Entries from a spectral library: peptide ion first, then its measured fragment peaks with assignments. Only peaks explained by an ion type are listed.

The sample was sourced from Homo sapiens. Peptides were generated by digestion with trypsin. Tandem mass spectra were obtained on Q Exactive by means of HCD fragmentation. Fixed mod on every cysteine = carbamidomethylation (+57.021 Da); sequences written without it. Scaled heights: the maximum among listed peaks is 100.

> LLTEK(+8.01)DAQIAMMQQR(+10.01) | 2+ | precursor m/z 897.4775
101.0714 [14] = immonium Q
185.1270 [36] = y1
199.1800 [66] = a2
227.1749 [56] = b2
231.0961 [20] = int. TE
310.2118 [24] = b3-H2O
313.1854 [13] = y2
328.2216 [24] = b3
439.2560 [13] = b4-H2O
441.2444 [17] = y3
482.2302 [15] = int. TEK(+8.01)D
572.2848 [31] = y4
669.3430 [27] = y11^2
703.3231 [39] = y5
708.4057 [16] = b6
774.3597 [100] = y6
779.4357 [13] = b7
784.3832 [23] = y13^2
887.4447 [67] = y7
1015.5007 [46] = y8
1086.5366 [69] = y9
1201.5646 [94] = y10
1337.6733 [33] = y11
1466.7260 [18] = y12
1567.7714 [19] = y13
Posterior probability: 0.90

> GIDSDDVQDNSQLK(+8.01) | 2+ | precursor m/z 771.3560
137.1164 [13] = y1-H2O
143.1176 [100] = a2
155.1268 [15] = y1
171.1125 [41] = b2
203.0659 [17] = int. DS
216.0975 [9] = int. SQ
258.1447 [7] = a3
268.2107 [8] = y2
286.1388 [14] = b3
300.0818 [10] = int. DSD-H2O
318.0921 [13] = int. DSD
433.1190 [15] = int. DSDD
483.3003 [11] = y4
597.3428 [14] = y5
712.3685 [21] = y6
823.4022 [15] = y7-NH3
840.4283 [26] = y7
939.4960 [13] = y8
1054.5220 [11] = y9
1169.5464 [9] = y10
1256.5784 [8] = y11
1371.6128 [11] = y12
Posterior probability: 0.90